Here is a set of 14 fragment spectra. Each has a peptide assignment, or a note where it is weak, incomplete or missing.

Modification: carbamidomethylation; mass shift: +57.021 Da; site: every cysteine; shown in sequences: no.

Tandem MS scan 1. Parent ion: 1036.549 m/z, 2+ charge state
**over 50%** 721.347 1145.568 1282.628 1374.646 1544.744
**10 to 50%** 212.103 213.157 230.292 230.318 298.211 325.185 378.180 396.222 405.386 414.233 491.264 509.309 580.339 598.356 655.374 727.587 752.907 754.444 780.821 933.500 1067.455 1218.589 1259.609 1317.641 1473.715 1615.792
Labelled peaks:
y(3) +CAK	378.180
y(4) +L	491.264
y(6) +TE	721.347
y(8) +LV	933.500
y(10) +PD	1145.568
y(11) +N	1259.609
y(12) +D	1374.646
y(13) +V	1473.715
y(14) +A	1544.744
y(15) +A	1615.792
b(3) +AIL	298.211
b(7)	598.356
b(6)-H2O	509.309
b(7)-H2O	580.339
int. NP	212.103
int. LV	213.157
First choice: AILGTAAVDNPDLVTELCAK picked at isotope +1
Posterior probability: 0.90
Bond coverage: 11 of 19

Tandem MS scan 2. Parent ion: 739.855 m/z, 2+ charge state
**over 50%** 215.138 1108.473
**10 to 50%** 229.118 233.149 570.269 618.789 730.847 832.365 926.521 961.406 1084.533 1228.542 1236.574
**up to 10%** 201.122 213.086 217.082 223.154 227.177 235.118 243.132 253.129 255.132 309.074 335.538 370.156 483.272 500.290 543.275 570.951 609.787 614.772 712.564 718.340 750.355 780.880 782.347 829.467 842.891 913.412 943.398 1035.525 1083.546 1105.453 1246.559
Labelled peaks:
y(2) +TL	233.149
y(3) +D(+21.98)	370.156
y(5) +TV	570.269
y(7) +FD	832.365
y(8) +E	961.406
y(9) +F	1108.473
y(10) +K	1236.574
y(10)++	618.789
b(2) +EI	243.132
b(10)	1246.559
y(8)-H2O	943.398
y(10)-H2O++	609.787
b(10)-H2O	1228.542
b(10)-H2O++	614.772
a(2)	215.138
p-H2O++	730.847
int. TV	201.122
int. DT	217.082
First choice: EIKFEFDTVDTL with a sodium ion in place of a proton (+21.982 Da) (unlocalised)
Posterior probability: 0.90

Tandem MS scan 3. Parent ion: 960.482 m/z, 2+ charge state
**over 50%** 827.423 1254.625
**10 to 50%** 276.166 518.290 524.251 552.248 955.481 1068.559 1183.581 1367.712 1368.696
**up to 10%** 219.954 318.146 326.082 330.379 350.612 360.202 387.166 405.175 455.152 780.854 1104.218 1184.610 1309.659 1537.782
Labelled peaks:
y(2) +TR	276.166
y(4) +LE	518.290
y(7) +PPD	827.423
y(8) +Q	955.481
y(9) +I	1068.559
y(10) +D	1183.581
y(11) +A	1254.625
y(12) +I	1367.712
b(5)	552.248
b(3)-CH4SO	318.146
a(5)	524.251
First choice: FSM(+15.99)GLIADIQPPDLETR picked at isotope +1
Posterior probability: 0.99
Bond coverage: 8 of 16

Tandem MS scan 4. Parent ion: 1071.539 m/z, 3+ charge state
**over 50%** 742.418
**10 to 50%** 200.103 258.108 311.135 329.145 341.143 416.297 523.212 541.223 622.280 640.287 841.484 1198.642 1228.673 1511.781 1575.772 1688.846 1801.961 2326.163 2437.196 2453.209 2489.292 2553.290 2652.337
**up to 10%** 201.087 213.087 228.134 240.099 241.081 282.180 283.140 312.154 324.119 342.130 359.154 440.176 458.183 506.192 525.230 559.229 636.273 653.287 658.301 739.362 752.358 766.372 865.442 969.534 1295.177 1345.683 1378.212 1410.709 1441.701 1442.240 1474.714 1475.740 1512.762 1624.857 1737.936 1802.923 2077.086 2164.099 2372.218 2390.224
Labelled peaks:
y(3) +KLR	416.297
y(6) +PND	742.418
y(7) +V	841.484
y(8) +Q	969.534
y(10) +QT	1198.642
y(11) +M(+15.99)	1345.683
y(12) +E	1474.714
y(13) +T	1575.772
y(14) +I	1688.846
y(15) +L	1801.961
y(19)	2326.163
y(21) +VQ	2553.290
y(22) +V	2652.337
b(2) +EA	201.087
b(3) +Q	329.145
b(4) +E	458.183
b(5) +T	559.229
b(6) +V	658.301
y(13)-CH4SO	1511.781
y(14)-CH4SO	1624.857
y(15)-CH4SO	1737.936
y(20)-CH4SO	2390.224
y(20)-NH3	2437.196
y(21)-CH4SO	2489.292
b(3)-H2O	311.135
b(4)-H2O	440.176
b(5)-H2O	541.223
b(6)-H2O	640.287
b(7)-H2O	739.362
int. AQ	200.103
int. VQ	228.134
int. QE-H2O	240.099
int. QE	258.108
int. QET-H2O	341.143
int. QET	359.154
int. TEM(+15.99)Q	506.192
int. YFDV	525.230
First choice: EAQETVVQYFDVLITEM(+15.99)QTQVPNDKLR picked at isotope +2
Posterior probability: 0.99
Bond coverage: 16 of 26

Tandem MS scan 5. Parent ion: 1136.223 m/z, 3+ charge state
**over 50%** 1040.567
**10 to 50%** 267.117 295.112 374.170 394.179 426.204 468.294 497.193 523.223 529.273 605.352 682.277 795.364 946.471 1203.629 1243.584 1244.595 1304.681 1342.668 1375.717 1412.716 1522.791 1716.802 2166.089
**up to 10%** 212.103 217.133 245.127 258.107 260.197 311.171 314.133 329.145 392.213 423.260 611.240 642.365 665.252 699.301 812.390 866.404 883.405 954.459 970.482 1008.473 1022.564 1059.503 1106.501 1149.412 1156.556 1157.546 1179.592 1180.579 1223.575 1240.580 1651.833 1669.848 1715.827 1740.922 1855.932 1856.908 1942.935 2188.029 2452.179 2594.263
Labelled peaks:
y(4)	392.213
y(5) +H	529.273
y(6) +I	642.365
y(10)	1040.567
y(11) +Y	1203.629
y(12) +T	1304.681
y(13) +A	1375.717
y(14) +F	1522.791
y(15) +F	1669.848
y(16) +A	1740.922
y(17) +D	1855.932
y(20) +PNV	2166.089
y(23) +ANT	2452.179
y(25) +AA	2594.263
b(2) +QE	258.107
b(3) +A	329.145
b(7)	699.301
b(8) +I	812.390
b(10) +AA	954.459
b(13) +ANT	1240.580
y(10)-H2O	1022.564
y(15)-H2O	1651.833
b(5)-NH3	497.193
b(6)-NH3	611.240
b(7)-NH3	682.277
b(8)-NH3	795.364
b(9)-NH3	866.404
b(11)-NH3	1008.473
b(13)-NH3	1223.575
int. PN	212.103
int. PNV	311.171
First choice: QEANANAIAAANTPNVDAFFATYPSTLIHTSGK picked at isotope +1
Posterior probability: 0.70
Could also be: QEANANAIAAANTPN(+0.98)VDAFFATYPSTLIHTSGK (0.15); QEANANAIAAAN(+0.98)TPNVDAFFATYPSTLIHTSGK (0.10)
A deamidated peptide is hard to tell from a heavier isotope of the unmodified one.

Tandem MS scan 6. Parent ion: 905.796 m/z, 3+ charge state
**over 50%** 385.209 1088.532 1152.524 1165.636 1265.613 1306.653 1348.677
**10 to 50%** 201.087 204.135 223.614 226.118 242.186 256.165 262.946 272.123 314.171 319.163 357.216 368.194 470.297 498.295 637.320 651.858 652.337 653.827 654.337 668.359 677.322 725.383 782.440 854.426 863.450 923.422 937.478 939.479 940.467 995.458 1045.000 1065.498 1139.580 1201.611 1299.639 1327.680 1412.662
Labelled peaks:
y(8)	923.422
y(10) +AA	1065.498
y(11) +S	1152.524
y(12) +I	1265.613
y(13) +F	1412.662
y(19)++	1045.000
b(3) +AIA	256.165
b(4) +E	385.209
b(5) +L	498.295
b(11)	1165.636
b(12)++ +H	651.858
b(13)++ +F	725.383
y(11)-CH4SO	1088.532
y(12)-CH4SO	1201.611
y(13)-CH4SO	1348.677
a(5)	470.297
int. IAE	314.171
int. PDVEVH	677.322
First choice: AIAELKPDVEVHFISAATENM(+15.99)ISGR picked at isotope +1
Posterior probability: 0.90
Bond coverage: 10 of 24

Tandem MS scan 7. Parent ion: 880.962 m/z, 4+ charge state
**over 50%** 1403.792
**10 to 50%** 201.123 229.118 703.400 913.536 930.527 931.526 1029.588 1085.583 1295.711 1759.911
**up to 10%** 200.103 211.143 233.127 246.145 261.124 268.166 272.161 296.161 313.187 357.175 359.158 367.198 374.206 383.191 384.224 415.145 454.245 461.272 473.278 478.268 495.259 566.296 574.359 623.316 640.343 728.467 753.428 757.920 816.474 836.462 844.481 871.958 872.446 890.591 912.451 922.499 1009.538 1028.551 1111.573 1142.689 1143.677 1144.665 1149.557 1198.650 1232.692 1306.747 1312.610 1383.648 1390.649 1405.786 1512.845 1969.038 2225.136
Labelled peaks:
y(4)	461.272
y(5) +I	574.359
y(6) +E	703.400
y(7) +I	816.474
y(8) +P	913.536
y(9) +D	1028.551
y(10) +G	1085.583
y(11) +L	1198.650
b(2) +QA	200.103
b(3) +L	313.187
b(4) +A	384.224
b(7) +QAG	640.343
b(8) +I	753.428
b(12)	1111.573
b(14) +LA	1295.711
b(23)	2225.136
b(3)-NH3	296.161
b(4)-NH3	367.198
b(5)-NH3	495.259
b(6)-NH3	566.296
b(7)-NH3	623.316
b(9)-H2O	836.462
int. PLG	268.166
int. GIT	272.161
int. EIN	357.175
int. TAAD	359.158
int. PLGD	383.191
First choice: QALAQAGITAADLAYLEAHGTGTPLGDPIEINSLK picked at isotope +1
Posterior probability: 0.90
Bond coverage: 16 of 34

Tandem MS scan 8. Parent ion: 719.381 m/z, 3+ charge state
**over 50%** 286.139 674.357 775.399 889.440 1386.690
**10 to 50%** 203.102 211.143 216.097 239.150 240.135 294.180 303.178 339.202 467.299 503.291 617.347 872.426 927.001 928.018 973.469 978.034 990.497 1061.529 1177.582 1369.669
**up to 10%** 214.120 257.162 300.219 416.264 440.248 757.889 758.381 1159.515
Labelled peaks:
y(2) +QR	303.178
y(3) +L	416.264
y(4) +S	503.291
y(5) +N	617.347
y(6) +G	674.357
y(7) +T	775.399
y(8) +N	889.440
y(9) +T	990.497
y(10) +A	1061.529
y(13) +PID	1386.690
y(14)++ +K	757.889
y(17)++ +PLQ	927.001
b(2) +TT	203.102
y(7)-NH3	758.381
y(8)-NH3	872.426
y(9)-NH3	973.469
y(11)-NH3	1159.515
y(13)-NH3	1369.669
b(3)-H2O	286.139
int. PL	211.143
int. TN	216.097
int. QK	257.162
int. PLQ	339.202
int. TPLQ	440.248
int. PLQK	467.299
First choice: TTTPLQKPIDATNTGNSLQR
Posterior probability: 0.99
Bond coverage: 13 of 19

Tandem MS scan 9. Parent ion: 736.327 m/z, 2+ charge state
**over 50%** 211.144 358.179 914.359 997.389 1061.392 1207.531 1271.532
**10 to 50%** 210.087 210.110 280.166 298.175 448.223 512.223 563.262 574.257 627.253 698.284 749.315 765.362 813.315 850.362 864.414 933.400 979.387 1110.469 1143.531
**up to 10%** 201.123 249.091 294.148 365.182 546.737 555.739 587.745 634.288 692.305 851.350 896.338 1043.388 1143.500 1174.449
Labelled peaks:
y(4)	512.223
y(5) +D	627.253
y(6) +A	698.284
y(7) +D	813.315
y(8) +T	914.359
y(9) +M(+15.99)	1061.392
y(10)++ +I	587.745
y(11) +P	1271.532
b(2) +LS	201.123
b(3) +P	298.175
y(8)-H2O	896.338
y(9)-H2O	1043.388
y(11)-CH4SO	1207.531
b(3)-H2O	280.166
int. PIM(+15.99)	358.179
int. PIM(+15.99)TD	574.257
First choice: LSPIM(+15.99)TDADMAM(+31.99)K
Posterior probability: 0.50
Could also be: LSPIM(+15.99)TDADM(+31.99)AMK (0.40)
The peaks do not settle the modification site.

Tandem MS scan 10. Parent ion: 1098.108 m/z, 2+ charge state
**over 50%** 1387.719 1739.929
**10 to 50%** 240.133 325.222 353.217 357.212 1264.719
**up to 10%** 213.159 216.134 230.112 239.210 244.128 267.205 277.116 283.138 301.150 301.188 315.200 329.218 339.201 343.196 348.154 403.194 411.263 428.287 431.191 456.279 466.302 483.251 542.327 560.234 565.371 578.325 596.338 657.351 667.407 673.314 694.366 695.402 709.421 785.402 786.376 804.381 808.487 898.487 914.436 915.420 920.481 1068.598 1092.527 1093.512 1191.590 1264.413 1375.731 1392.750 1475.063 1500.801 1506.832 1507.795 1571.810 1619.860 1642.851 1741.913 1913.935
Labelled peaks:
y(7)	920.481
y(9) +GD	1092.527
y(10) +V	1191.590
y(12) +PV	1387.719
y(12)++	694.366
y(13) +I	1500.801
y(16) +PAA	1739.929
b(2) +IV	213.159
b(4) +SG	357.212
b(5) +V	456.279
b(8) +PAA	695.402
b(9) +I	808.487
b(4)-H2O	339.201
a(4)	329.218
a(5)	428.287
a(8)	667.407
int. PAA	240.133
int. VSG	244.128
int. VSGV	343.196
int. PAAI	353.217
First choice: IVSGVPAAIPVVGDQM(+31.99)VELLR
Posterior probability: 0.35

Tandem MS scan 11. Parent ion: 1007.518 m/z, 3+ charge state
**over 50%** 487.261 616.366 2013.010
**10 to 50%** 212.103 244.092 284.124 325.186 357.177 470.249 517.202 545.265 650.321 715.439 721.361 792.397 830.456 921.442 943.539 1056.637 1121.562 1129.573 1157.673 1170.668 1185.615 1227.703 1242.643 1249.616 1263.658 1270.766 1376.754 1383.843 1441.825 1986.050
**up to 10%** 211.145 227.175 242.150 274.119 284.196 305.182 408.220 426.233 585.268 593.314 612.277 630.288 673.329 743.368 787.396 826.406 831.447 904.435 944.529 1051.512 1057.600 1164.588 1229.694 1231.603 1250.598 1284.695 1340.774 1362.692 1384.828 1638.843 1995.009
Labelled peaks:
y(4)	487.261
y(5) +Y	650.321
y(6) +A	721.361
y(7) +A	792.397
y(8) +E	921.442
y(10) +LS	1121.562
y(11) +Q	1249.616
y(12) +I	1362.692
b(2) +LI	227.175
b(3) +G	284.196
b(11)	1185.615
b(12) +V	1284.695
y(11)-H2O	1231.603
b(16)-H2O	1638.843
First choice: LIGIDGNFINQVAETAIQLSEAAYPNTR picked at isotope +2
Posterior probability: 0.95
Bond coverage: 12 of 27

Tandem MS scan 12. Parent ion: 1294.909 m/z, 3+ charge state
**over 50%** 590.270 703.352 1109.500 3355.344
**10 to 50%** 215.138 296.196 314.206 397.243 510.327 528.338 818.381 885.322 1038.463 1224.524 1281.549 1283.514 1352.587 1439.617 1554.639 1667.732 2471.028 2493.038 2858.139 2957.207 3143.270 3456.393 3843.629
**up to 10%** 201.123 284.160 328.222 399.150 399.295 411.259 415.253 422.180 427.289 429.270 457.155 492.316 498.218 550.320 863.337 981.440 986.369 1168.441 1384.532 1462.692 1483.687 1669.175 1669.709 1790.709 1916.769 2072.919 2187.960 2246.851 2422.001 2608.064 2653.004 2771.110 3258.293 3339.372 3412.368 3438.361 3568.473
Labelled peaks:
y(3) +SCR	422.180
y(5) +PA	590.270
y(6) +L	703.352
y(7) +D	818.381
y(8) +Y	981.440
y(9) +G	1038.463
y(10) +A	1109.500
y(11) +D	1224.524
y(12) +G	1281.549
y(13) +A	1352.587
y(14) +S	1439.617
y(15) +D	1554.639
y(16) +L	1667.732
y(19) +EYI	2072.919
y(20) +D	2187.960
y(22) +PD(+21.98)	2422.001
y(23) +A	2493.038
y(24) +D	2608.064
y(25) +Y	2771.110
y(26) +S	2858.139
y(27) +V	2957.207
y(29) +GE	3143.270
y(30) +D	3258.293
y(31) +P	3355.344
y(32) +T	3456.393
b(2) +VT	201.123
b(3) +L	314.206
b(4) +I	427.289
b(5) +T	528.338
y(31)-H2O++	1669.175
b(3)-H2O	296.196
b(5)-H2O	510.327
a(4)	399.295
int. TL	215.138
int. TLI	328.222
int. PDGE	399.150
int. TLIT	429.270
int. PDGEV	498.218
First choice: VTLITPDGEVSYDAPDDEYILDSAGDAGYDLPASCR + a sodium ion in place of a proton (+21.982 Da) (site open)
Posterior probability: 0.90

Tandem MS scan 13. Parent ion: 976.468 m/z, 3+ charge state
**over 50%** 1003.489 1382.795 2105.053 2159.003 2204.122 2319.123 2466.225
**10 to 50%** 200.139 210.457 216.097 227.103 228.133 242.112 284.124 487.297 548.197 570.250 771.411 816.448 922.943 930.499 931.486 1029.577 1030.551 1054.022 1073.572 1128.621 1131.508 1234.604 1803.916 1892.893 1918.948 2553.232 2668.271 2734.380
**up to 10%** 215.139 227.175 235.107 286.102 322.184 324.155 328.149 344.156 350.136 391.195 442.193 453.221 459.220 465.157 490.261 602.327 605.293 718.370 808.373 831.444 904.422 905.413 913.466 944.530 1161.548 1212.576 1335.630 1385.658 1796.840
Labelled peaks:
y(4)	487.297
y(5) +D	602.327
y(7) +TI	816.448
y(8) +N	930.499
y(9) +V	1029.577
y(10) +V	1128.621
y(13)++ +RQE	771.411
y(15) +FD	1803.916
y(16) +D	1918.948
y(17)++ +S	1003.489
y(18) +V	2105.053
y(19) +V	2204.122
y(20) +D	2319.123
y(21) +F	2466.225
y(22) +S	2553.232
y(23) +N(+0.98)	2668.271
y(8)-NH3	913.466
b(3)-H2O	242.112
b(9)-H2O	904.422
int. TI	215.139
int. NT	216.097
int. SF	235.107
int. N(+0.98)SFD	465.157
First choice: ASTN(+0.98)SFDVVSDFDRQEVVNTIDQALR
Posterior probability: 0.85
Bond coverage: 16 of 25

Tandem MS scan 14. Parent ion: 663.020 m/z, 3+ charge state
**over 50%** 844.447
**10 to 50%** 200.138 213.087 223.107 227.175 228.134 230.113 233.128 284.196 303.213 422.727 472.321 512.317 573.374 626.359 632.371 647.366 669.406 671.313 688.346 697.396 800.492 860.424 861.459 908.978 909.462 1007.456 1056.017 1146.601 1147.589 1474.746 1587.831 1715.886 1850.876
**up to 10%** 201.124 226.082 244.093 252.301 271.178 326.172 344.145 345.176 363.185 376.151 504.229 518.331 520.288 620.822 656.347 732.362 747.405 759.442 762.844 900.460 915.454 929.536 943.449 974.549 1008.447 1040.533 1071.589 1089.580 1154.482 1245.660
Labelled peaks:
y(4)	472.321
y(5) +T	573.374
y(7) +NL	800.492
y(11)++	620.822
y(12)++ +A	656.347
y(13) +Y	1474.746
y(14) +I	1587.831
y(15) +Q	1715.886
y(16)++ +T	908.978
b(7)	747.405
y(2)-NH3	271.178
y(16)-NH3++	900.460
First choice: AVTQIYASTTENLTAILR plus a sodium ion in place of a proton (+21.982 Da), site not determined
Posterior probability: 0.90

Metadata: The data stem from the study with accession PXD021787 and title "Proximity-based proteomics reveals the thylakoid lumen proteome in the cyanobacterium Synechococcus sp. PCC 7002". The study covers Synechococcus sp. and Picosynechococcus sp. PCC 7002. APEX2 proximity labelling was used to map the thylakoid lumen proteome of the cyanobacterium Synechococcus sp. PCC 7002. Biotinylated proteins from cells expressing lumen-targeted PsbU-APEX2 were compared with those from cells expressing cytoplasmic GFP-APEX2 (two independent samples each) by label-free proteomics. Proteolysis: trypsin. The data come from Q Exactive HF-X. Fragment m/z values are singly charged equivalents where a charge could be assigned, and as recorded otherwise.